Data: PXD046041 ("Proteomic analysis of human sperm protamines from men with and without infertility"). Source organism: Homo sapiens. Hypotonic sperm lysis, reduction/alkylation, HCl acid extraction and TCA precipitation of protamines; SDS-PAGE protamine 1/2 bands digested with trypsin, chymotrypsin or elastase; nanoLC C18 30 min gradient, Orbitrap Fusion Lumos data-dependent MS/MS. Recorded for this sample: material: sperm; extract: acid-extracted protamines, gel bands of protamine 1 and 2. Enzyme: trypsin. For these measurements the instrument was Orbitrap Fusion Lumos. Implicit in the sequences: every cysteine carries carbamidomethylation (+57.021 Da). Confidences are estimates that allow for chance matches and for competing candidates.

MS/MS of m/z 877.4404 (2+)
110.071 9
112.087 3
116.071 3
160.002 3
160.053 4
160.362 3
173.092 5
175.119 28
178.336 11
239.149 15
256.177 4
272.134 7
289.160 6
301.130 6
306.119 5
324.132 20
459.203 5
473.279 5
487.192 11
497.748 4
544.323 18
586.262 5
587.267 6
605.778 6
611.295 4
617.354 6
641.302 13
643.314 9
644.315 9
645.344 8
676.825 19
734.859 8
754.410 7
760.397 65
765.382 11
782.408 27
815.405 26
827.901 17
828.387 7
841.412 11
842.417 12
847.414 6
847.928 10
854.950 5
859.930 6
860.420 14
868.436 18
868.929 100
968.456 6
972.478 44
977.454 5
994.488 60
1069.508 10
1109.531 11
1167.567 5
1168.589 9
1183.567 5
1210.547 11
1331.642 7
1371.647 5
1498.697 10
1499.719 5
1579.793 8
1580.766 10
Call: VRQNFHPDSEAAINR
Confidence: confident
Could also be: none
Chemical formula: C74H116N26O24
Calculated monoisotopic mass: 1752.8656 Da
Error: +0.4 ppm
Backbone bonds with an ion: 10 of 14
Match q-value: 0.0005
Protein: Ferritin, mitochondrial (FTMT, Q8N4E7)
Organism: Homo sapiens
Measured neutral mass: 1752.866 Da
Peak labels: y1 at 175.119, y2 at 289.160, y4 at 473.279, y5 at 544.323, y7 at 760.397, y9 at 972.478, y10 at 1109.531, y13 at 1498.697, y14^2 at 827.901, b2 at 256.177, b5 at 645.344, b6 at 782.408, b8 at 994.488, b8^2 at 497.748, b10 at 1210.547, b10^2 at 605.778, b11^2 at 641.302, b12^2 at 676.825, y2-NH3 at 272.134, b2-NH3 at 239.149, b6-NH3 at 765.382, b8-NH3 at 977.454, a5 at 617.354, a6 at 754.410, p-H2O^2 at 868.436, p-NH3^2 at 868.929, Imm-H at 110.071, Imm-R-NH3 at 112.087